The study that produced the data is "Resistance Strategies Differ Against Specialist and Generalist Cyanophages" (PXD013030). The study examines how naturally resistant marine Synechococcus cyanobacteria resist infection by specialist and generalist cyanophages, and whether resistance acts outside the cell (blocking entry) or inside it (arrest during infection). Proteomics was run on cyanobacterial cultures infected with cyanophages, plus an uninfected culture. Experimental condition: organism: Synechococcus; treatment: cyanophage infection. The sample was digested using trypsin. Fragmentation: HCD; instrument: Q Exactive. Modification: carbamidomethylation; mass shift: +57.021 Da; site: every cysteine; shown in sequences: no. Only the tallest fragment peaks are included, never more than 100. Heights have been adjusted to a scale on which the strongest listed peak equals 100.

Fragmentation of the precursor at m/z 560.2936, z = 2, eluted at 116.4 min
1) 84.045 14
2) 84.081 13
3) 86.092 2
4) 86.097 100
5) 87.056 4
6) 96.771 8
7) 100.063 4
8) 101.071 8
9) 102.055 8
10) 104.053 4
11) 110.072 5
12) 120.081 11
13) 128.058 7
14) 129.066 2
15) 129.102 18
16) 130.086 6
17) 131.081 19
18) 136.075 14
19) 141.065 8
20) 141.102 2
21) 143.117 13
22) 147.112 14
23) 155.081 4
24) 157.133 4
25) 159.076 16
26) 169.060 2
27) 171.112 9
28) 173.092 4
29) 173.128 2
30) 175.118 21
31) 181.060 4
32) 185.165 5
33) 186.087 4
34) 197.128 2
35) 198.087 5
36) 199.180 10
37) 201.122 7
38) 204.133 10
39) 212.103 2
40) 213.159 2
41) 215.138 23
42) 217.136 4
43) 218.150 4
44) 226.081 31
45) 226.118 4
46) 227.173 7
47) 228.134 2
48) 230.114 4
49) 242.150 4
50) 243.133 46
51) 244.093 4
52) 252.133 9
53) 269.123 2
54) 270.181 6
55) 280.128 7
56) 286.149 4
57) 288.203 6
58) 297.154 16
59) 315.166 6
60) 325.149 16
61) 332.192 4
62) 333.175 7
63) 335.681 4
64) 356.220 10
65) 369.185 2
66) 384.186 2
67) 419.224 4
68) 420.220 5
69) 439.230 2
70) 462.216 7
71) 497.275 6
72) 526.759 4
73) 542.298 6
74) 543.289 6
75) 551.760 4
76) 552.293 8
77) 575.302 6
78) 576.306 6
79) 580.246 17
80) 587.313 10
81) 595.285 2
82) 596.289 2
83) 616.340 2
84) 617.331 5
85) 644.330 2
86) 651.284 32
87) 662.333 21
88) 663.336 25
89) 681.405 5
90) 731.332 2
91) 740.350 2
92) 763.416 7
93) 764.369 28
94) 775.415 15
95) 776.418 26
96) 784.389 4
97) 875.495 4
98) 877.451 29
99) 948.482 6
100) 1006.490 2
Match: IEILACGTSR (very high, 99%)
Modifications: only the fixed ones; Formula: C46H82N14O16S; Theoretical neutral mass: 1118.5754 Da; Error: -2.5 ppm; Intensity explained: 36%; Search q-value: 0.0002; Precursor neutral mass: 1118.573 Da
Assignments: 84.045 [E-18 immonium], 86.097 [L/I immonium], 102.055 [E immonium], 175.118 [y1], 215.138 [a2], 243.133 [b2], 356.220 [b3], 420.220 [y4], 439.230 [y8^2], 580.246 [y5], 651.284 [y6], 764.369 [y7], 877.451 [y8], 1006.490 [y9]